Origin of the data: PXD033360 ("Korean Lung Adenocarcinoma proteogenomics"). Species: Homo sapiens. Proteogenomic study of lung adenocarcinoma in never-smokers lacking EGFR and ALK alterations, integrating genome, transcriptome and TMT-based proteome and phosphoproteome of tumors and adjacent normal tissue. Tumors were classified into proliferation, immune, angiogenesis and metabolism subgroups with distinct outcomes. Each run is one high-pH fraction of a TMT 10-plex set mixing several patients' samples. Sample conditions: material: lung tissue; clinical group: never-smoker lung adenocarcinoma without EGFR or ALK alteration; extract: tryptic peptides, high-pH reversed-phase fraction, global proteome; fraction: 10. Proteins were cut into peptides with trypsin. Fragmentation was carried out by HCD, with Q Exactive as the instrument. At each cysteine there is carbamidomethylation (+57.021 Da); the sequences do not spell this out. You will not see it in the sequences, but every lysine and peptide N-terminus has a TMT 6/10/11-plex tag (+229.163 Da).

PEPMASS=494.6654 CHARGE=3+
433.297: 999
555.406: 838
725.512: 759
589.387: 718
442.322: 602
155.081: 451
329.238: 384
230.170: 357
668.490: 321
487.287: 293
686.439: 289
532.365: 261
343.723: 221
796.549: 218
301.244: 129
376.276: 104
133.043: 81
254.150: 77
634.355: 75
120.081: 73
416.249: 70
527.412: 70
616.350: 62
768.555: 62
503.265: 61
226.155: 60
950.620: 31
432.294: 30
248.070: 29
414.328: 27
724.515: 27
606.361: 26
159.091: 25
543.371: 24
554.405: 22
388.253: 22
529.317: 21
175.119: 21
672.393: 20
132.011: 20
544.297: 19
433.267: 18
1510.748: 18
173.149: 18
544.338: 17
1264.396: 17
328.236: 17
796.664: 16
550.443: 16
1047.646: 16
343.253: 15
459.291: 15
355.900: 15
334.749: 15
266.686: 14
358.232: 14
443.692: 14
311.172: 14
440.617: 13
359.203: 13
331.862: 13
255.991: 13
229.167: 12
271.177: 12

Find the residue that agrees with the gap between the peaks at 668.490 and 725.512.
A difference of 57.022 is observed; it matches glycine (G), residue mass 57.021.

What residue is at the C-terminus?
Lysine, i.e. K.

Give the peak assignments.
internal PG 155.081
tag ion 230.170
internal PGV 254.150
y3++ 266.686
a1+ 301.244
internal PGVG 311.172
b1+ 329.238
y5++ 343.723
y1+ 376.276
a2+ 414.328
y2+ 433.297
b2+ 442.322
a3+ 527.412
y3+ 532.365
b3+ 555.406
y4+ 589.387
b4+ 668.490
y5+ 686.439
b5+ 725.512
a6+ 768.555
b6+ 796.549
b8+ 950.620

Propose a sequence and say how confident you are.
1. VLLLGAPGVGK - 99%

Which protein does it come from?
GTP-binding protein RAD (RRAD, P55042), residues 94 to 104.

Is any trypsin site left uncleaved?
The peptide contains none.

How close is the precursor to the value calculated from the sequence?
From the calculated m/z, 494.6655, an error of -0.2 ppm follows.